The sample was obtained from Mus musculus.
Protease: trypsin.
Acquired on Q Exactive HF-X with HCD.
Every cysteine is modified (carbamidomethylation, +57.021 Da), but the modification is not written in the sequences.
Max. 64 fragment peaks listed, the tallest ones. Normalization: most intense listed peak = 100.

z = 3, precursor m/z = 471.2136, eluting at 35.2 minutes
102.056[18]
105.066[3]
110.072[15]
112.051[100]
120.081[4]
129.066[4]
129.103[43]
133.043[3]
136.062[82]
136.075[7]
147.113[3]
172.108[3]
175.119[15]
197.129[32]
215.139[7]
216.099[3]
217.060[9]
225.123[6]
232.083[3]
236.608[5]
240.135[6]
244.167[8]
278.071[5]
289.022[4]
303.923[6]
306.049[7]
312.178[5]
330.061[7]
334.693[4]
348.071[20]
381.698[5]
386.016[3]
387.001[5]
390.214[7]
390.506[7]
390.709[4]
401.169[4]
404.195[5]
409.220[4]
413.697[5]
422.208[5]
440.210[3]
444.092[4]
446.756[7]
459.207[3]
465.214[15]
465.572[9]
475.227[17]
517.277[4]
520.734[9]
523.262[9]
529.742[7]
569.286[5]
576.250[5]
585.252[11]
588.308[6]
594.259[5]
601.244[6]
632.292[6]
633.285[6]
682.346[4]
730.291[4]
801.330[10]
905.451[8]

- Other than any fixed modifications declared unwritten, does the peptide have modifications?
  Yes. Reportable: cyclisation to pyroglutamate on the N-terminus.

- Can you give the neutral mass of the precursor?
  Subtract 1.00728 from the m/z and multiply the result by 3: 1410.619 Da.

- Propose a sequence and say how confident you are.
  (pyro)-QLEEKAEECHR (0.99)

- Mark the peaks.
  102.056 [immonium E]; 110.072 [immonium H]; 133.043 [immonium C(cam)]; 175.119 [y(1)]; 197.129 [a(2)]; 225.123 [b(2)]; 236.608 [y(3) 2+]; 312.178 [y(2)]; 401.169 [y(6) 2+]; 465.214 [y(7) 2+]; 520.734 [y(8)-H2O 2+]; 529.742 [y(8) 2+]; 585.252 [y(9)-H2O 2+]; 594.259 [y(9) 2+]; 682.346 [b(6)]; 730.291 [y(5)]; 801.330 [y(6)]

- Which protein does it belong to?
  Cingulin (Cgn, P59242), residues 383 to 393.

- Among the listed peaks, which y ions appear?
  y1, y2, y3, y5, y6, y7, y8 and y9.